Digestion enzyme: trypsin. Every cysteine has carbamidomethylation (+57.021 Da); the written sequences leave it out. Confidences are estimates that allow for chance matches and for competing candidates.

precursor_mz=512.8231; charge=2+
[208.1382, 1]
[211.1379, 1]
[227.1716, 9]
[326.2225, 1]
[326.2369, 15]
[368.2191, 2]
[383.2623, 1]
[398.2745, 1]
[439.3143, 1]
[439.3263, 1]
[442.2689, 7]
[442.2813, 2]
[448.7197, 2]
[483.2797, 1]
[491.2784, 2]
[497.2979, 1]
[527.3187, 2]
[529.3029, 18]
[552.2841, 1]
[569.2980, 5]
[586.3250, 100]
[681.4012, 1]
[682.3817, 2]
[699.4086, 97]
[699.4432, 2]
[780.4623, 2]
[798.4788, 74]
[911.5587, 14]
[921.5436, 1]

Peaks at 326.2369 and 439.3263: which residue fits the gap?
Spacing 113.0894 -> leucine or isoleucine (L/I), residue mass 113.0841.

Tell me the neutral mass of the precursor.
1023.632 Da, where the mass equals 2 times (m/z − 1.00728).

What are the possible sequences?
#1 ILVLGSGPIR 0.98

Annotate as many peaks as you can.
227.1716 b_2, 326.2369 b_3, 368.2191 y_3-NH3, 383.2623 internal LVLG, 439.3263 b_4, 442.2813 y_4, 529.3029 y_5, 569.2980 y_6-NH3, 586.3250 y_6, 681.4012 y_7-H2O, 682.3817 y_7-NH3, 699.4086 y_7, 780.4623 y_8-H2O, 798.4788 y_8, 911.5587 y_9

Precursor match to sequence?
The mass error is -12.1 ppm, as the calculated m/z is 512.8293.

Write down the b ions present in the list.
b2, b3 and b4.

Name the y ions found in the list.
y4, y5, y6, y7, y8 and y9.

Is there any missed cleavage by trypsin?
Count: 0.